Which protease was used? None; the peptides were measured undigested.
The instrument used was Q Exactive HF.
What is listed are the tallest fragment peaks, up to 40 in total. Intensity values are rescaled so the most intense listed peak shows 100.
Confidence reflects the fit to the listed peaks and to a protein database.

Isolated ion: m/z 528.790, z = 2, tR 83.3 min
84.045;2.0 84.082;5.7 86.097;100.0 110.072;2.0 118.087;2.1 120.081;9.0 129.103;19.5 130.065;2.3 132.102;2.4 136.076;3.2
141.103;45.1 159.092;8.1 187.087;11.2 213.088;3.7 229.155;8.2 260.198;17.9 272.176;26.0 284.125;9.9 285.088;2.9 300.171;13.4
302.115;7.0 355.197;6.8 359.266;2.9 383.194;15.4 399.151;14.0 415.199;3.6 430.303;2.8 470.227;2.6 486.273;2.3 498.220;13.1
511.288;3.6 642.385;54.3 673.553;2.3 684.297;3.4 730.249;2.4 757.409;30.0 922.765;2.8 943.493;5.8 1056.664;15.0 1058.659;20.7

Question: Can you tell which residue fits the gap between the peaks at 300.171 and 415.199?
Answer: A residue mass of 115.027, that of aspartate (D), matches the observed gap of 115.028.

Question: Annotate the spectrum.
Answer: y_1 +I (132.10), y_2 +K (260.20), y_3 +V (359.27), y_4 +A (430.30), y_6 +PD (642.39), y_7 +D (757.41), y_8 +W (943.49), b_2 +IW (300.17), b_3 +D (415.20), a_2 (272.18), internal DP (213.09), internal PDA (284.13), internal WD (302.12), internal PDAV (383.19), internal DPDA (399.15), internal PDAVK (511.29), imm. K-NH3 (84.08), imm. L/I (86.10), imm. W (159.09)

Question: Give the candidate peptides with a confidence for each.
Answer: IWDPDAVKI, near certain

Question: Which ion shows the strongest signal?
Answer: The peak at m/z 86.097 comes from imm. L/I, that is, the immonium ion of leucine or isoleucine.

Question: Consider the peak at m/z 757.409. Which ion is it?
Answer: It is y_7 at m/z 757.409: the last 7 residues (DPDAVKI), charge 1+.